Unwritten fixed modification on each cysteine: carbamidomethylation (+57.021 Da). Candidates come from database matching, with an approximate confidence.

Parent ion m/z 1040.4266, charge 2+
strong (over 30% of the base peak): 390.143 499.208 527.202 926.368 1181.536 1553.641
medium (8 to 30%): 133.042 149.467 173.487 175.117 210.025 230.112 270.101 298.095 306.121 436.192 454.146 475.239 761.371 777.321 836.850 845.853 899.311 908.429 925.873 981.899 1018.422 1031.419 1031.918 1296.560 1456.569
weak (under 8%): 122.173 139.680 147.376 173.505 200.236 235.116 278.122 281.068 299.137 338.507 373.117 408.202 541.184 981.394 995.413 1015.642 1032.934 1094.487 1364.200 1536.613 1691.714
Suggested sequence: TQCHPCDSGEFSAQWNR 99%
PTMs: only the fixed ones
Explained intensity: 76%
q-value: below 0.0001
From protein: Tumor necrosis factor receptor superfamily member 5 (Cd40, P27512)
Observed mass: 2078.839 Da
Residues whose order the peaks leave open: T1-Q2, G9-E10, S12-Q14, W15-N16
Identified fragments: 133.042 (immonium C(cam)), 175.117 (y1), 230.112 (b2), 270.101 (int CH-28), 298.095 (int CH), 373.117 (b3-17), 390.143 (b3), 475.239 (y3), 499.208 (a4), 527.202 (b4), 761.371 (y6), 777.321 (y13(2+)), 836.850 (y14-18(2+)), 845.853 (y14(2+)), 899.311 (b7), 908.429 (y7), 925.873 (y15(2+)), 926.368 (y15(2+)+i), 981.394 (y16-17(2+)), 981.899 (y16-17(2+)+i), 1031.419 (precursor-18(2+)), 1031.918 (precursor-17(2+)), 1094.487 (y9), 1181.536 (y10), 1296.560 (y11), 1456.569 (y12), 1536.613 (y13-17), 1553.641 (y13)

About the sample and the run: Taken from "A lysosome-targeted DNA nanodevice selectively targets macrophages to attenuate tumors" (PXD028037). The sample was taken from Mus musculus. Enzymatic digestion was performed using trypsin. Spectra were acquired by HCD fragmentation; the instrument was Orbitrap Fusion Lumos.